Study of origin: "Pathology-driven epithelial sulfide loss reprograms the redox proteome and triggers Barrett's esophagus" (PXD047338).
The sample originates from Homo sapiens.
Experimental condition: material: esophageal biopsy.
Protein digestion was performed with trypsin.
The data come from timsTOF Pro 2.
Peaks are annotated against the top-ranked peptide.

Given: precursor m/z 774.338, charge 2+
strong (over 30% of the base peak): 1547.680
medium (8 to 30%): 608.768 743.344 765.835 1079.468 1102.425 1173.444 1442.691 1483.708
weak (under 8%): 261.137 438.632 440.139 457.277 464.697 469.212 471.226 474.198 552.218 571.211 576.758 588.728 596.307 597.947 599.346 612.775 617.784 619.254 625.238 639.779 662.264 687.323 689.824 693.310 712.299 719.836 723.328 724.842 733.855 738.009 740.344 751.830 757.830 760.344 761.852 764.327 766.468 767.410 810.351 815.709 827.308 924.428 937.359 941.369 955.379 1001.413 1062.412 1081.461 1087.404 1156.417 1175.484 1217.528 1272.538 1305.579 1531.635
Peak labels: y9 = 1079.468 | y10++ = 608.768 | b3 = 469.212 | b5 = 712.299 | b7 = 955.379 | b8 = 1102.425 | b9 = 1173.444 | b10 = 1272.538 | b9-NH3 = 1156.417 | prec-NH3++ = 765.835 | prec = 1547.680
Possible identities: {"W(+31.99)LHNEDQM(+15.99)AVEK": "very likely"}
Modifications: dioxidation on W1 and oxidation on M8
Calculated mass: 1546.6722 Da
Explained intensity: 45%
Bonds covered: 7 of 11
Protein match: Transaldolase (TALDO1, P37837)
Position in protein: 296-307
Organism: Homo sapiens